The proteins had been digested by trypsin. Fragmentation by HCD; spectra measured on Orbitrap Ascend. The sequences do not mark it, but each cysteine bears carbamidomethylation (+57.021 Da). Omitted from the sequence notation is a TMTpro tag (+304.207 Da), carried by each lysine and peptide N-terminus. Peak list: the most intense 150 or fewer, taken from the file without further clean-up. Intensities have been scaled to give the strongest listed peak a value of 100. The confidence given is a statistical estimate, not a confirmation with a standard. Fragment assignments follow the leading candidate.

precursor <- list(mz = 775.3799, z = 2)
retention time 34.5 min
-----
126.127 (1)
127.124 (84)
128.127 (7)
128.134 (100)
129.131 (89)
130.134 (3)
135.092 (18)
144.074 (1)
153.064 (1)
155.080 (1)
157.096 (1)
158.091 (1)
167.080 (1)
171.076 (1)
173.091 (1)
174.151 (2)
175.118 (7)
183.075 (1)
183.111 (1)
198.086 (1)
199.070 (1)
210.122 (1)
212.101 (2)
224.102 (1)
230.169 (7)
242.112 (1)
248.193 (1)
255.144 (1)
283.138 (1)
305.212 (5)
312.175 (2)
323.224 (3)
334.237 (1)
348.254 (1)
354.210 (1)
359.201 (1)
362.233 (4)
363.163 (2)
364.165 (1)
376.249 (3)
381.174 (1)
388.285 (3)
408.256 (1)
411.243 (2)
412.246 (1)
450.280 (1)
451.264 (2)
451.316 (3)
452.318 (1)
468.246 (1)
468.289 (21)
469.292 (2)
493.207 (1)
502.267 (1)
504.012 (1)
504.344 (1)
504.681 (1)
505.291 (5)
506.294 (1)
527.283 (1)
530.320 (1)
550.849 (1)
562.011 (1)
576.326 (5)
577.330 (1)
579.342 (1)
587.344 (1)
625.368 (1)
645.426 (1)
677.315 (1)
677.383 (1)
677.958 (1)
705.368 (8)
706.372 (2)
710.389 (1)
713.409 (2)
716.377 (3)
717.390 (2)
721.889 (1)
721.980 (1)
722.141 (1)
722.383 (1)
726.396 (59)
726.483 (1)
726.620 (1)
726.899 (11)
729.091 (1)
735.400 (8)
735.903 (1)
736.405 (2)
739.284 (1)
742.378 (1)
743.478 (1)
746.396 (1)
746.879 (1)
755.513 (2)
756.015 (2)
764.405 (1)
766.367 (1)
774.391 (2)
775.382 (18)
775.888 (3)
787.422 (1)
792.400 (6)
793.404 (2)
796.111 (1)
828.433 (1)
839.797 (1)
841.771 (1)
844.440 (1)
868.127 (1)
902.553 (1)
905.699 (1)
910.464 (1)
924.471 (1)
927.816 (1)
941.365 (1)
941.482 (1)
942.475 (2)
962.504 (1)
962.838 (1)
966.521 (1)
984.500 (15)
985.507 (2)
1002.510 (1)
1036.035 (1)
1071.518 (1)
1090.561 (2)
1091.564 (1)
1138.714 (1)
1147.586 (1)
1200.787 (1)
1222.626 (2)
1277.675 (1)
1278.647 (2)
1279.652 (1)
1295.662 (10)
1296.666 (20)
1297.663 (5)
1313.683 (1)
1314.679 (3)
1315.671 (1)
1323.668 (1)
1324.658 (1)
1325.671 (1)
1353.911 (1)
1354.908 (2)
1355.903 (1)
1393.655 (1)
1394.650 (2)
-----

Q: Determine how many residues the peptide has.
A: 13 residues in total.

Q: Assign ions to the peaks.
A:
tag reporter: 126.13
tag reporter: 127.12
tag reporter: 128.13
tag reporter: 128.13
tag reporter: 129.13
tag reporter: 130.13
y1-NH3: 158.09
y1: 175.12
cleaved tag: 305.21
a1: 334.24
y3-NH3: 354.21
b1: 362.23
y4-H2O: 450.28
y4-NH3: 451.26
y4: 468.29
y4 13C: 469.29
b3: 530.32
b4: 587.34
b5: 716.38
prec-H3PO4²⁺: 726.40
prec-H3PO4²⁺ 13C: 726.90
prec²⁺: 775.38
prec²⁺ 13C: 775.89
b6: 787.42
b7: 844.44
b9-H3PO4: 984.50
b9-H3PO4 13C: 985.51
y12-H3PO4: 1090.56
y12-H3PO4 13C: 1091.56
b12-H3PO4: 1277.68

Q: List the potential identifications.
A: GPAGEAGAS[Phospho]PPVR
Match probability: 0.99
Also possible: none